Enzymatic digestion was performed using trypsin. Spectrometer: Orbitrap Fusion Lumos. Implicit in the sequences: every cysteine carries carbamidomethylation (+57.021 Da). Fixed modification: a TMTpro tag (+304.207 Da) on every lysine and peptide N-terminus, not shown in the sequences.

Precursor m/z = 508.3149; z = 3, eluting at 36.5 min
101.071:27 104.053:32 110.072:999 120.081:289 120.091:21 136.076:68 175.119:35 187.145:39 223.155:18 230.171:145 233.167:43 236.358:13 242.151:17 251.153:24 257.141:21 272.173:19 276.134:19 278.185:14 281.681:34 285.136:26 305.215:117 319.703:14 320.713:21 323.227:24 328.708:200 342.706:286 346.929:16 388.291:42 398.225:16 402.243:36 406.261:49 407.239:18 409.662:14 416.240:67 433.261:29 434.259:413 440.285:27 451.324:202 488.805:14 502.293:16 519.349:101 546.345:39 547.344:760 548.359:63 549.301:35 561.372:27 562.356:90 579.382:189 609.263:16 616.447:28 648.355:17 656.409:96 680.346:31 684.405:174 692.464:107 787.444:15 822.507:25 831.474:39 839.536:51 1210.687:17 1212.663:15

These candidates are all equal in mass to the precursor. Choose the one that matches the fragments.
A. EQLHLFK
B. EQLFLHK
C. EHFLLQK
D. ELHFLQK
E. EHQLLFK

ELHFLQK, listed as D.

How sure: near certain
Peak annotations: Q immonium = 101.071, H immonium = 110.072, F immonium = 120.081, int. LH-CO = 223.155, int. LQ = 242.151, int. LH = 251.153, int. HF-CO = 257.141, y2-NH3^2+ = 281.681, int. HF = 285.136, whole tag = 305.215, b3^2+ = 342.706, a1 = 406.261, b4-H2O^2+ = 407.239, b4^2+ = 416.240, b1 = 434.259, y1 = 451.324, y5^2+ = 488.805, a2 = 519.349, b2 = 547.344, y2-H2O = 561.372, y2-NH3 = 562.356, y2 = 579.382, a3 = 656.409, b3 = 684.405, y3 = 692.464, y4-NH3 = 822.507, b4 = 831.474, y4 = 839.536